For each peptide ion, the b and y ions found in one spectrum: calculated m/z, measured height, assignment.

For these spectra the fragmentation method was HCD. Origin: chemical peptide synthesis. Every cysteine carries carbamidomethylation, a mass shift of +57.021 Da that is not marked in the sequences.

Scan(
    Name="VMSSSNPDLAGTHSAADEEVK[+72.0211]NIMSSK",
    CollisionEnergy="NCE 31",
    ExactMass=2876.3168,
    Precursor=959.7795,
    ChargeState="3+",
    peakList={
    147.113: (224, "y(1)"),
    231.116: (1000, "b(2)"),
    234.145: (123, "y(2)"),
    318.148: (185, "b(3)"),
    321.177: (461, "y(3)"),
    405.180: (96, "b(4)"),
    452.217: (586, "y(4)"),
    489.768: (27, "y(8)²⁺"),
    492.212: (70, "b(5)"),
    554.289: (26, "y(9)²⁺"),
    565.301: (128, "y(5)"),
    606.255: (68, "b(6)"),
    679.344: (247, "y(6)"),
    818.335: (8, "b(8)"),
    821.362: (105, "b(17)²⁺"),
    859.407: (107, "y(15)²⁺"),
    879.460: (329, "y(7)"),
    909.931: (13, "y(16)²⁺"),
    938.441: (221, "y(17)²⁺"),
    973.960: (90, "y(18)²⁺"),
    978.529: (158, "y(8)"),
    1002.456: (13, "b(10)"),
    1030.502: (151, "y(19)²⁺"),
    1088.015: (87, "y(20)²⁺"),
    1107.571: (210, "y(9)"),
    1136.542: (847, "y(21)²⁺"),
    1193.563: (190, "y(22)²⁺"),
    1236.614: (77, "y(10)"),
    1237.079: (159, "y(23)²⁺"),
    1280.595: (172, "y(24)²⁺"),
    1297.584: (70, "b(13)"),
    1324.111: (422, "y(25)²⁺"),
    1351.641: (87, "y(11)"),
    1389.631: (22, "y(26)²⁺"),
    1422.678: (115, "y(12)"),
    1493.715: (86, "y(13)"),
    1580.747: (147, "y(14)"),
    1641.717: (5, "b(17)"),
    1717.806: (58, "y(15)"),
    1875.875: (39, "y(17)"),
    1946.912: (38, "y(18)")
}
)

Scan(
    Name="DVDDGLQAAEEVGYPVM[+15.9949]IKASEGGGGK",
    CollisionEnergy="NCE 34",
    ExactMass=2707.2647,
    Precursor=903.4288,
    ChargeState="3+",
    peakList={
    147.113: (120, "y(1)"),
    215.103: (504, "b(2)"),
    330.130: (1000, "b(3)"),
    452.248: (29, "y(10)²⁺"),
    502.178: (229, "b(5)"),
    615.262: (31, "b(6)"),
    743.321: (189, "b(7)"),
    814.358: (114, "b(8)"),
    847.925: (32, "y(17)²⁺"),
    885.395: (66, "b(9)"),
    1014.437: (57, "b(10)"),
    1149.593: (32, "y(12)")
}
)

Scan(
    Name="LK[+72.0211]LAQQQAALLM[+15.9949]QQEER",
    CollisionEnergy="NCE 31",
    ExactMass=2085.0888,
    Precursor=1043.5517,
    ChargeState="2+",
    peakList={
    175.119: (461, "y(1)"),
    304.162: (114, "y(2)"),
    314.207: (1000, "b(2)"),
    427.292: (447, "b(3)"),
    433.204: (109, "y(3)"),
    498.329: (127, "b(4)"),
    512.793: (20, "b(9)²⁺"),
    561.263: (144, "y(4)"),
    602.803: (11, "y(10)²⁺"),
    626.387: (77, "b(5)"),
    689.321: (188, "y(5)"),
    730.862: (20, "y(12)²⁺"),
    754.446: (214, "b(6)"),
    794.891: (23, "y(13)²⁺"),
    836.357: (244, "y(6)"),
    882.504: (104, "b(7)"),
    886.952: (8, "y(15)²⁺"),
    949.441: (228, "y(7)"),
    953.541: (26, "b(8)"),
    1024.579: (113, "b(9)"),
    1062.525: (217, "y(8)"),
    1133.562: (382, "y(9)"),
    1137.663: (31, "b(10)"),
    1204.599: (373, "y(10)"),
    1332.658: (280, "y(11)"),
    1460.716: (81, "y(12)"),
    1525.841: (4, "b(13)"),
    1588.775: (132, "y(13)"),
    1659.812: (68, "y(14)"),
    1772.896: (68, "y(15)")
}
)

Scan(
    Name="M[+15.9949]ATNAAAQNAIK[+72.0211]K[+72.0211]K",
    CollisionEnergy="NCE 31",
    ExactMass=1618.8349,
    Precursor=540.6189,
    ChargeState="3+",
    peakList={
    147.113: (463, "y(1)"),
    219.080: (228, "b(2)"),
    274.176: (40, "y(3)²⁺"),
    320.127: (44, "b(3)"),
    330.718: (32, "y(4)²⁺"),
    347.229: (552, "y(2)"),
    366.237: (54, "y(5)²⁺"),
    434.170: (103, "b(4)"),
    505.208: (827, "b(5)"),
    547.345: (1000, "y(3)"),
    558.325: (6, "y(9)²⁺"),
    576.245: (777, "b(6)"),
    647.282: (203, "b(7)"),
    660.429: (795, "y(4)"),
    731.466: (636, "y(5)"),
    775.340: (115, "b(8)"),
    845.509: (816, "y(6)"),
    960.420: (25, "b(10)"),
    973.568: (119, "y(7)")
}
)